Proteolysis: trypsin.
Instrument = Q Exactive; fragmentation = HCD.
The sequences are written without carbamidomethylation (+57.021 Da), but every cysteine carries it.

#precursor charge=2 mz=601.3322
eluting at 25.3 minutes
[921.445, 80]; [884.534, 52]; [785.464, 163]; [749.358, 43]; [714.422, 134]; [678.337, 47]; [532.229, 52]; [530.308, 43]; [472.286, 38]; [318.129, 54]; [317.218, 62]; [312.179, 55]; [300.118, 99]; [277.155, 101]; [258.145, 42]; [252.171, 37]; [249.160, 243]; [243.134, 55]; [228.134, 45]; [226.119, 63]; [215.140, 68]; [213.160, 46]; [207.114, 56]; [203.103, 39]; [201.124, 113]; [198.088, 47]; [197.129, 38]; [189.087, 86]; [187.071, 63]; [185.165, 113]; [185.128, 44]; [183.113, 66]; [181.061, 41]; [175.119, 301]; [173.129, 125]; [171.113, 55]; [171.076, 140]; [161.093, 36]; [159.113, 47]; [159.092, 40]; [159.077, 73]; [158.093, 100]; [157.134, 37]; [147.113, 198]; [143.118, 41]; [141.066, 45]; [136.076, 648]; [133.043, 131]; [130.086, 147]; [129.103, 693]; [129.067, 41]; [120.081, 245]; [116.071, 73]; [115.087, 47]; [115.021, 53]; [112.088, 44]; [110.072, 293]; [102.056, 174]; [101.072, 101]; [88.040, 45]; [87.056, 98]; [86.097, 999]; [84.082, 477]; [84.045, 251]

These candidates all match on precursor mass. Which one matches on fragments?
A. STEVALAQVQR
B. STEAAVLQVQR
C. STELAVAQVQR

Answer: A
Matched b and y ions by option: 7 for A, 5 for B and 5 for C.

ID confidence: near certain
Marked peaks:
84.045 Imm-E-H2O
86.097 Imm-L/I
101.072 Imm-Q
102.056 Imm-E
112.088 Imm-R-NH3
158.093 y(1)-NH3
161.093 a(2)
171.076 b(2)-H2O
175.119 y(1)
189.087 b(2)
300.118 b(3)-H2O
318.129 b(3)
530.308 y(4)
714.422 y(6)
785.464 y(7)
884.534 y(8)